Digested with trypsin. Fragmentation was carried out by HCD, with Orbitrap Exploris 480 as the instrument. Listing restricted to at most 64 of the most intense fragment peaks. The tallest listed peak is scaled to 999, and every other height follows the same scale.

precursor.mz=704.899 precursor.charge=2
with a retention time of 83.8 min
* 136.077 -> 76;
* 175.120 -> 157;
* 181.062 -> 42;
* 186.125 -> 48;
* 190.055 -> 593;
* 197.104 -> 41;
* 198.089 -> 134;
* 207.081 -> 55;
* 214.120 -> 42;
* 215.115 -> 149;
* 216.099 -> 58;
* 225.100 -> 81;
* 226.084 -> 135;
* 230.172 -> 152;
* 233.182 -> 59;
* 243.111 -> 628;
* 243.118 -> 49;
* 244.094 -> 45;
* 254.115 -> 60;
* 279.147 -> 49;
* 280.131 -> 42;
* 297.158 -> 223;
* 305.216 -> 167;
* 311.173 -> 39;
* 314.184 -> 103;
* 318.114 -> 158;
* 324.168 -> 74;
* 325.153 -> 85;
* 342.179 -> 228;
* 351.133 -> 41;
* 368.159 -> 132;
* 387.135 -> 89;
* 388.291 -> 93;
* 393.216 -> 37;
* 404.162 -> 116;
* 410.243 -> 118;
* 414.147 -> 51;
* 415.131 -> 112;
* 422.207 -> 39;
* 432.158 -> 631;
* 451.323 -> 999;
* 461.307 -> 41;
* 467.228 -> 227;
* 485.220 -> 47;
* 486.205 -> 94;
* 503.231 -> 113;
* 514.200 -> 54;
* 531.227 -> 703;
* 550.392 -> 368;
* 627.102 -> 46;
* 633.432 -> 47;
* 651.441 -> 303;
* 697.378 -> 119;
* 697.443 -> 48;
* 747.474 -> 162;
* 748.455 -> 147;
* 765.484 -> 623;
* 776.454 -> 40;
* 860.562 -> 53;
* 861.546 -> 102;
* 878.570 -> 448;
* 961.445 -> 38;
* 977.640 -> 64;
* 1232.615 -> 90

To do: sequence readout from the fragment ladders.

The precursor has m/z 704.899 and charge 2+, which gives a neutral mass of 1407.783 Da.

y-ion series, C-terminus onward, starting at 19.018 (water plus a proton):
y1 451.323: +432.305 = K(+304.21)
y2 550.392: +99.069 = V
y3 651.441: +101.049 = T
y4 765.484: +114.043 = N
y5 878.570: +113.086 = L/I
y6 977.640: +99.070 = V
Delta (MH+ - last y): 431.15 = a gap, not read here

Start at 1.007 (a proton) and follow the b series from the N-terminus:
b1 190.055: +189.048 = M(+15.99) with the terminal +42.01
b2 318.114: +128.059 = Q
b3 432.158: +114.044 = N
b4 531.227: +99.069 = V

The matched peptide is (ac)-M(ox)QNVINTVK(tmtpro), calculated mass 1407.772 Da. Note that the steps do not separate L from I.

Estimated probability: 0.99
Annotation: 186.125: int NV-CO, 190.055: b1, 198.089: int NT-H2O, 214.120: int NV, 215.115: int QN-CO, 216.099: int NT, 243.111: int QN, 254.115: b2-CH4SO, 305.216: tag ion, 318.114: b2, 342.179: int QNV, 368.159: b3-CH4SO, 404.162: a3, 414.147: b3-H2O, 415.131: b3-NH3, 432.158: b3, 451.323: y1, 467.228: b4-CH4SO, 503.231: a4, 514.200: b4-NH3, 531.227: b4, 550.392: y2, 633.432: y3-H2O, 651.441: y3, 747.474: y4-H2O, 748.455: y4-NH3, 765.484: y4, 860.562: y5-H2O, 861.546: y5-NH3, 878.570: y5, 977.640: y6